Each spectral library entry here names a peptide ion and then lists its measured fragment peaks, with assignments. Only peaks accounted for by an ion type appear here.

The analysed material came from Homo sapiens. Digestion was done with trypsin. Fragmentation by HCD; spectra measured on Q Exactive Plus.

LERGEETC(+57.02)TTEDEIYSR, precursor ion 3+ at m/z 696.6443
1273.528,0.09 "y10"
1113.505,0.36 "y9"
1058.450,0.12 "b9-H2O"
1012.457,0.71 "y8"
975.417,0.26 "b8"
947.428,0.20 "a8"
911.408,0.73 "y7"
893.400,0.16 "y7-H2O"
815.387,0.56 "b7"
797.378,0.32 "b7-H2O"
782.367,1.00 "y6"
764.352,0.10 "y6-H2O"
714.341,0.56 "b6"
667.342,0.65 "y5"
585.300,0.17 "b5"
580.257,0.12 "b10-H2O^2"
538.298,0.58 "y4"
425.212,0.69 "y3"
408.192,0.19 "b7^2"
399.235,0.10 "b3"
399.191,0.10 "b7-H2O^2"
316.113,0.25 "internal GEE"
262.151,0.28 "y2"
243.134,0.09 "b2"
215.138,0.14 "a2"
175.119,0.45 "y1"
136.076,0.34 "immonium Y"
133.043,0.49 "immonium C(cam)"
102.055,0.41 "immonium E"
Posterior probability: 0.99

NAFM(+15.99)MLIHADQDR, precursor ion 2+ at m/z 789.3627
1245.556,0.05 "y10"
1181.578,0.17 "y10-CH4SO"
1098.540,0.10 "y9"
967.493,0.25 "y8"
854.410,0.40 "y7"
757.361,0.07 "p-CH4SO^2"
741.326,0.70 "y6"
724.312,0.07 "b6"
696.826,0.06 "y11^2"
664.825,0.08 "y11-CH4SO^2"
660.315,0.05 "b6-CH4SO"
604.267,0.26 "y5"
549.774,0.04 "y9^2"
533.232,0.10 "y4"
480.194,0.04 "b4"
426.150,0.06 "internal FM(+15.99)M"
418.204,0.25 "y3"
392.164,0.05 "internal M(+15.99)ML"
371.166,0.04 "y6^2"
333.156,0.37 "b3"
316.129,0.05 "b3-NH3"
305.160,0.04 "a3"
251.150,0.06 "internal IH"
186.087,0.29 "b2"
175.119,0.51 "y1"
158.092,0.26 "a2"
120.081,1.00 "immonium F"
110.072,0.47 "immonium H"
104.053,0.05 "immonium M"
101.071,0.14 "immonium Q"
Posterior probability: 0.98

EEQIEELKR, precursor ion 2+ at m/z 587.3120
915.531,0.29 "y7"
787.468,0.62 "y6"
674.382,1.00 "y5"
545.342,0.40 "y4"
449.757,0.30 "y7-NH3^2"
449.261,0.15 "y7-H2O^2"
416.298,0.24 "y3"
387.148,0.16 "b3"
369.140,0.62 "b3-H2O"
303.214,0.14 "y2"
259.094,0.18 "b2"
241.081,0.55 "b2-H2O"
231.098,0.35 "a2"
175.119,0.86 "y1"
158.092,0.17 "y1-NH3"
102.055,0.86 "a1"
101.071,0.47 "immonium Q"
Posterior probability: 0.99

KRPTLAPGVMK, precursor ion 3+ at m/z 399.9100
667.425,0.09 "b6"
650.397,0.07 "b6-NH3"
602.334,0.06 "y6"
596.390,0.08 "b5"
579.359,0.12 "b5-NH3"
568.392,0.08 "a5"
531.295,0.37 "y5"
466.278,0.13 "b4-NH3"
465.295,0.06 "b4-H2O"
434.246,0.17 "y4"
385.188,0.09 "internal PGVM"
278.153,0.23 "y2"
268.177,0.10 "b2-NH3"
266.151,0.37 "y5^2"
254.149,0.33 "internal PGV"
147.113,0.54 "y1"
130.086,0.38 "y1-NH3"
129.102,1.00 "y1-H2O"
112.087,0.08 "immonium R-NH3"
104.053,0.12 "immonium M"
Posterior probability: 0.99